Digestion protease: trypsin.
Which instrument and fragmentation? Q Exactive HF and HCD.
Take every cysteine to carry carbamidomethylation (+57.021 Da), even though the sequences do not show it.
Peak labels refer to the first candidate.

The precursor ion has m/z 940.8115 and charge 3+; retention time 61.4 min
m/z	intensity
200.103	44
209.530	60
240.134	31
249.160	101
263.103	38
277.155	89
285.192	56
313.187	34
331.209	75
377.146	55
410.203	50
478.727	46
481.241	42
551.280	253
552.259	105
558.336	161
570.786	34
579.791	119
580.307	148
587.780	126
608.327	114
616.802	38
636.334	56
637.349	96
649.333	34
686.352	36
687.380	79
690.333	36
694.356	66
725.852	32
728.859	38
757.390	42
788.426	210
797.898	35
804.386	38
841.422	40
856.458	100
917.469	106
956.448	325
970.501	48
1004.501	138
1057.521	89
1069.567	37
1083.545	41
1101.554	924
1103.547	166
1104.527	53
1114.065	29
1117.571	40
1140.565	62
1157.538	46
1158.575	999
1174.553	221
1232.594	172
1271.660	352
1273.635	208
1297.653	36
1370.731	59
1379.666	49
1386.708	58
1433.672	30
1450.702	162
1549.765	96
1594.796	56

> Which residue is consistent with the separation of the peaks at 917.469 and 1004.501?
Delta = 87.032; match: serine (S) (residue mass 87.032).

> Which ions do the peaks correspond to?
| m/z | ion |
|---|---|
| 331.21 | y3 +GVR |
| 558.34 | y6 +GGI |
| 687.38 | y7 +E |
| 788.43 | y8 +T |
| 917.47 | y9 +E |
| 1004.50 | y10 +S |
| 1101.55 | y11 +P |
| 551.28 | y11 2+ |
| 1158.58 | y12 +G |
| 579.79 | y12 2+ |
| 1271.66 | y13 +I |
| 636.33 | y13 2+ |
| 1370.73 | y14 +V |
| 277.16 | b2 +LY |
| 686.35 | b6 |
| 757.39 | b7 +A |
| 856.46 | b8 +V |
| 970.50 | b9 +N |
| 1117.57 | b10 +F |
| 1232.59 | b11 +D |
| 1379.67 | b12 +F |
| 1450.70 | b13 +A |
| 1549.77 | b14 +V |
| 1083.55 | y11-H2O |
| 1140.57 | y12-H2O |
| 570.79 | y12-H2O 2+ |
| 1433.67 | b13-NH3 |
| 249.16 | a2 |
| 200.10 | int(QA) |
| 263.10 | int(FD) |
| 377.15 | int(NFD) |
| 410.20 | int(PPSQ) |
| 481.24 | int(PPSQA) |
| 580.31 | int(PPSQAV) |

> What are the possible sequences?
LYPPSQAVNFDFAVIGPSETEGGIGVR
Certainty: confident, 99%

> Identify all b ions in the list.
b2, b6, b7, b8, b9, b10, b11, b12, b13 and b14.